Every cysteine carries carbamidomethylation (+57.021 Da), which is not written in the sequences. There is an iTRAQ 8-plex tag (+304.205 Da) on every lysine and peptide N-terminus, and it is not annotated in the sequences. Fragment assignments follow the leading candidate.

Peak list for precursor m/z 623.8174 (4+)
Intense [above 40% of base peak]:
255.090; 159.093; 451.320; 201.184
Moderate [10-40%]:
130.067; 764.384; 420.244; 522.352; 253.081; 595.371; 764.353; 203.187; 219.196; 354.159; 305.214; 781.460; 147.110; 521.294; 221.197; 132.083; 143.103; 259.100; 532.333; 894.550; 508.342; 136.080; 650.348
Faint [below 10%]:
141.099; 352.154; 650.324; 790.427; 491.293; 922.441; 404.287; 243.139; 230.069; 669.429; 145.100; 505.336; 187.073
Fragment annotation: y1 (451.320), y2 (522.352), y3 (669.429), b1 (420.244), b2 (521.294), b3 (650.324), b4 (764.384), y2-NH3 (505.336), Imm-W (159.093), tag ion (305.214)
Assignment: DTENWTSDADALEAFAK
Reliability: strong
Modified residues: only the fixed ones | Monoisotopic mass: 2491.2328 Da | Mass error: +3.1 ppm | Share of listed intensity explained: 33% | Order not shown by the fragments: W5-A14

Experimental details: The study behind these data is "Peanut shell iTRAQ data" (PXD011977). Derived from Arachis hypogaea. The proteins were cleaved with trypsin. Mass spectrometer used: TripleTOF 5600.